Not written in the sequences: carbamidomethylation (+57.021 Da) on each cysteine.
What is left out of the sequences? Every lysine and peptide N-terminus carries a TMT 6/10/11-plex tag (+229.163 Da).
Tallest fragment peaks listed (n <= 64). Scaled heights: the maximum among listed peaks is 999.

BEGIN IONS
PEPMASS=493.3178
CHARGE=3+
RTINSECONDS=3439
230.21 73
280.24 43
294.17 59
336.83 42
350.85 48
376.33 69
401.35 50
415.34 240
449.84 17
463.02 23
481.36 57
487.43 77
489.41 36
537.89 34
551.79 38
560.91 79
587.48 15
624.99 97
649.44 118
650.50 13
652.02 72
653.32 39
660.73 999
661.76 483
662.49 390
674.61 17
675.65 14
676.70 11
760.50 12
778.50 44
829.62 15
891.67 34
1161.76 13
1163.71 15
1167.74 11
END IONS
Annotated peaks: 376.33 -> y1, 660.73 -> y3, 891.67 -> y6, 674.61 -> b2, 661.76 -> y3 iso1
Leading candidate: KSGSRQK
Posterior probability: 0.50
Lower-ranked matches: KSSMPIK - 0.10

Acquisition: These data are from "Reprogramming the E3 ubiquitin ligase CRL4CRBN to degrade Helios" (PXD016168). Sample source (organism): Homo sapiens. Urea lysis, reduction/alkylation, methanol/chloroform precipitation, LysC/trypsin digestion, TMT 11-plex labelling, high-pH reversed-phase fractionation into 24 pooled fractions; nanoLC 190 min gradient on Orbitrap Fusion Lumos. Sample conditions: run type: fraction series; strain: Jurkat; material: cells; health: T-cell acute lymphoblastic leukemia cell line; time: 4 hours; tmt channels: vehicle (DMSO) x3, ALV1 1 µM, ALV2 1 µM; fraction: 12. The protease here was trypsin. Tandem mass spectra were obtained on Orbitrap Fusion Lumos by means of CID fragmentation. Fragment m/z values are accurate only to about 0.5.